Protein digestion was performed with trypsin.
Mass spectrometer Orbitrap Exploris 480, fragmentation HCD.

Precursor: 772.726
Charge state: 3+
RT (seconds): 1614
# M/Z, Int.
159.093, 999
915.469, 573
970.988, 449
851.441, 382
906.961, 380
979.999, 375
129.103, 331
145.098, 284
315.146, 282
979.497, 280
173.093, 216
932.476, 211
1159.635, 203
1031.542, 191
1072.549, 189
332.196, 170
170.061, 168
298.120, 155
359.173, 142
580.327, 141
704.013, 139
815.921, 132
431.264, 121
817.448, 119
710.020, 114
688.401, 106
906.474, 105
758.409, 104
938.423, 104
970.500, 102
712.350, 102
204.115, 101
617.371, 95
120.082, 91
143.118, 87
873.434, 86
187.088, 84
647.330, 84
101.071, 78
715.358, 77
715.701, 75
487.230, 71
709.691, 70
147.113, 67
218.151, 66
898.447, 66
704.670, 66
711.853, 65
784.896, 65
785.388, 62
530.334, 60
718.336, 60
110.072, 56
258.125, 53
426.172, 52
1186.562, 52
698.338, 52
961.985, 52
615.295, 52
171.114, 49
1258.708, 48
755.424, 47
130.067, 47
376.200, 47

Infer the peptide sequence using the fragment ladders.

With m/z 772.726 and charge 3+, the precursor has a neutral mass of 2315.156 Da.

y series from the C-terminal end, starting value H2O + H+ (19.018):
y1 147.113: +128.095 = K
y2 218.151: +71.038 = A
y3 332.196: +114.045 = N
y4 431.264: +99.068 = V
y5 530.334: +99.070 = V
y6 617.371: +87.037 = S
y7 688.401: +71.030 = A
y8 817.448: +129.047 = E
y9 932.476: +115.028 = D
y10 1031.542: +99.066 = V
y11 1159.635: +128.093 = K
y12 1258.708: +99.073 = V
MH+ minus the last y ion: 1057.46 = an unread stretch

b ions in order from the N-terminus, measured from a proton (1.007):
b2 173.093: +172.086 = maybe A + T; order not shown
b3 359.173: +186.080 = W
b4 487.230: +128.057 = Q
b5 615.295: +128.065 = Q

Joining the ladders at b 615.295 and y 1258.708: 443.17 = an unread stretch

What the steps support is <172.086>WQQ<443.17>VKVDEASVVNAK; they leave the rest open.

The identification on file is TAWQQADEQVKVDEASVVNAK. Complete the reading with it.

TA accounts for the 172.086 gap (calc. 172.085).
ADEQ accounts for the 443.17 gap (calc. 443.165).
The whole peptide comes to 2315.139 Da, against 2315.156 measured.

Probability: 0.99
What each peak is:
- 101.071: imm. Q
- 129.103: y1-H2O
- 145.098: a2
- 147.113: y1
- 159.093: imm. W
- 173.093: b2
- 218.151: y2
- 258.125: internal AW
- 315.146: internal WQ
- 332.196: y3
- 359.173: b3
- 431.264: y4
- 487.230: b4
- 530.334: y5
- 580.327: y11^2
- 615.295: b5
- 617.371: y6
- 688.401: y7
- 758.409: y14^2
- 815.921: y15^2
- 817.448: y8
- 851.441: y16^2
- 906.474: y17-H2O^2
- 906.961: y17-NH3^2
- 915.469: y17^2
- 932.476: y9
- 970.500: y18-H2O^2
- 970.988: y18-NH3^2
- 979.497: y18^2
- 979.999: y18^2 iso1
- 1031.542: y10
- 1072.549: y19^2
- 1159.635: y11
- 1258.708: y12